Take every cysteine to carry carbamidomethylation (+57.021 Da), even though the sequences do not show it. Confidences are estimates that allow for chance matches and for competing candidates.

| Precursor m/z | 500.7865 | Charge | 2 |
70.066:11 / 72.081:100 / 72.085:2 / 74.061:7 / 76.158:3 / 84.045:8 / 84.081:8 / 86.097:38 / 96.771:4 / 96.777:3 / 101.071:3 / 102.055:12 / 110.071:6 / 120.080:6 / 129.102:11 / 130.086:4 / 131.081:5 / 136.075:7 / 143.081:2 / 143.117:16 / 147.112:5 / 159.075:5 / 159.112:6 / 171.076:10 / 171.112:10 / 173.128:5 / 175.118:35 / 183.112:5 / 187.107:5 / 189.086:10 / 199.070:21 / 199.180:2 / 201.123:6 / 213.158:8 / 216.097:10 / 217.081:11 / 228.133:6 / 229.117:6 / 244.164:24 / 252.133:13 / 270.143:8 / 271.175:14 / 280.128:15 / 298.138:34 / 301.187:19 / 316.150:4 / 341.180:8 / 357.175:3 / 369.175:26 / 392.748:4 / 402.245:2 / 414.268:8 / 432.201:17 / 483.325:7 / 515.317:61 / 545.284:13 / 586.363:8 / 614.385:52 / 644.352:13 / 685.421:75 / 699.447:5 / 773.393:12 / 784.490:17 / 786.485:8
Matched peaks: 147.112 y1 +K; 244.164 y2 +P; 301.187 y3 +G; 414.268 y4 +L; 515.317 y5 +T; 614.385 y6 +V; 685.421 y7 +A; 784.490 y8 +V; 392.748 y8++; 217.081 b2 +ES; 316.150 b3 +V; 129.102 y1-H2O; 130.086 y1-NH3; 199.070 b2-H2O; 298.138 b3-H2O; 369.175 b4-H2O; 102.055 a1; 189.086 a2; 143.117 VA-CO internal; 159.112 SV-CO internal; 171.112 VA internal; 173.128 VT-CO internal; 183.112 VT-H2O internal; 187.107 SV internal; 201.123 VT internal; 70.066 P immonium; 72.081 V immonium; 74.061 T immonium; 84.045 E-H2O immonium; 84.081 K-NH3 immonium; 86.097 L/I immonium
ID: ESVAVTLGPK (high)
Modifications: none
Molecular formula: C44H77N11O15
Monoisotopic mass: 999.5601 Da
Error: -1.6 ppm
Explained intensity: 70%
Backbone bonds with an ion: 8 of 9
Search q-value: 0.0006
Peptide ends: one end was not made by the enzyme
Order not shown by the fragments: E1-S2

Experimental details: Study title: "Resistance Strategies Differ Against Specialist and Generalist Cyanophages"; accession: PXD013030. Sample details: organism: Synechococcus; treatment: cyanophage infection. Cleavage enzyme: trypsin. The fragmentation method was HCD, and the measurements were made on Q Exactive.